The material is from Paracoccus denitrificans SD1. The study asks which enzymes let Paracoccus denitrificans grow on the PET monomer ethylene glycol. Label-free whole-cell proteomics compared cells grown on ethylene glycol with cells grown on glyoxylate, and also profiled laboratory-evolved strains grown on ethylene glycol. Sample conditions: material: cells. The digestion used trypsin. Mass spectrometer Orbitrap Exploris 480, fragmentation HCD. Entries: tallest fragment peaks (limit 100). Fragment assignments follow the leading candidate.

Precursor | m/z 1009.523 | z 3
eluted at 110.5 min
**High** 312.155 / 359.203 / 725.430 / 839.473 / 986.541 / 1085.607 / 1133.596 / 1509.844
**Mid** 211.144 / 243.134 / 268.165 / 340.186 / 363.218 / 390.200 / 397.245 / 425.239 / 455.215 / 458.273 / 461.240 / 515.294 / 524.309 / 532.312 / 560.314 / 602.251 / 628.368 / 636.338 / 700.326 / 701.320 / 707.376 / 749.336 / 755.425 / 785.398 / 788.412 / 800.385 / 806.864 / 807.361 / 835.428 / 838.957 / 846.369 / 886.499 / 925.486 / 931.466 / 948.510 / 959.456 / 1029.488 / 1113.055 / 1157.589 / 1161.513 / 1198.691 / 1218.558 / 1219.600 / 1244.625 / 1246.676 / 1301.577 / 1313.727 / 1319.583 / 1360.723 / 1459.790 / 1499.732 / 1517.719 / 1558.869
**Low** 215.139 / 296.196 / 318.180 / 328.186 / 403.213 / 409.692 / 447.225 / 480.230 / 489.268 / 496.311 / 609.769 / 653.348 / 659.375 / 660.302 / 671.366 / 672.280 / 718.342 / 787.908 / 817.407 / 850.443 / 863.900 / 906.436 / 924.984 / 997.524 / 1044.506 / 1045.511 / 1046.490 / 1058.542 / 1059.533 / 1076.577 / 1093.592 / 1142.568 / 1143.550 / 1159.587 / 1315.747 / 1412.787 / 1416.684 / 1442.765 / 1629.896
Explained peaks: y3 359.203, y4 458.273, y5 515.294, y7 725.430, y7++ 363.218, y8 839.473, y9 986.541, y10 1085.607, y11 1198.691, y12 1313.727, y13 1412.787, y14 1509.844, y14++ 755.425, b3 296.196, b6 653.348, b7 800.385, b9 1044.506, b10 1157.589, b11 1244.625, b14 1517.719, b10-CH4SO 1093.592, int(PI) 211.144, int(PLG) 268.165, int(PVD) 312.155, int(VDL) 328.186, int(PIE) 340.186, int(PVDL) 425.239, int(PIED) 455.215, int(PVDLV) 524.309, int(PIEDM(ox)) 602.251, b9 iso1 1045.511
Candidate: VVPIEDM(ox)PFLSDGTPVDLVFNPLGVPSR
Confidence: confident, 98%
Mods: oxidation on M7; Elemental formula: C138H216N32O42S; Bond coverage: 17 of 27; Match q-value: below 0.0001; From protein: DNA-directed RNA polymerase subunit beta (rpoB, A1B015); Location: 1115-1142; Precursor neutral mass: 3025.547 Da; Order not shown by the fragments: V1-P3, I4-D6, P8-F9, D12-T14, P22-L23, P26-R28
Probably mixed in: LEFAVVNLGQLQAFVDAGK, 2+, precursor 1010.05. Ions: b2 243.134, b3 390.200, b4 461.240, y5 489.268, y6 636.338, b6 659.375, y7 707.376, y8 835.428, b8 886.499, y9 948.510, y10 1076.577, y11 1133.596, y12 1246.676, y13 1360.723, y14 1459.790, b15 1629.896